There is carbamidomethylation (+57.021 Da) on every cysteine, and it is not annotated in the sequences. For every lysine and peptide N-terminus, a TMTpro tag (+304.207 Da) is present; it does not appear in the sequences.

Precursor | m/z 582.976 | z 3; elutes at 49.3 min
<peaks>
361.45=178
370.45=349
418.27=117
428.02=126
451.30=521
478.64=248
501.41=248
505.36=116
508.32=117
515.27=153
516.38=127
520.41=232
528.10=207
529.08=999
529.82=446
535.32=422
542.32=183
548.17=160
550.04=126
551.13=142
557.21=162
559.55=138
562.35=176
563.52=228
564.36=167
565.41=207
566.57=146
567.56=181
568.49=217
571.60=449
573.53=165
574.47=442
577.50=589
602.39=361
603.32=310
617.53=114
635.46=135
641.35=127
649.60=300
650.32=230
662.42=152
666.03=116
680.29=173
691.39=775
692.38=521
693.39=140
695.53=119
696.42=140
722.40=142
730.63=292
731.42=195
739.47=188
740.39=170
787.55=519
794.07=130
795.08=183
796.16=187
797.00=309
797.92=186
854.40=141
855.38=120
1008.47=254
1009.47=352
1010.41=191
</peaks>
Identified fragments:
370.45	y6^2
418.27	b1
428.02	y7^2
505.36	b2
515.27	y4
529.08	y9^2
573.53	b8^2
602.39	y5
691.39	b4
730.63	b11^2
739.47	y6
854.40	y7
1008.47	b7
Leading candidate: LSADMADHSNLIR, probability 99%
Modifications: only the fixed ones
Monoisotopic mass: 1745.9055 Da
Bonds covered: 8 of 12
Protein: BBSome complex member BBS2 (BBS2, Q9BXC9)
Species: Homo sapiens
Stretches of unproven order: A3-D4, M5-A6, N10-L11, I12-R13

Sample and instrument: This one is from Homo sapiens. Recorded for this sample: material: retina (macular punch inferior to fovea); mixed in multiplex: post-mortem interval 12 h and 18 h, 7 donors; fraction: high pH fraction 22% acetonitrile. The proteins were cleaved with trypsin. Instrument: Orbitrap Eclipse, CID. Fragments were measured at unit resolution, so match them within 0.5 m/z.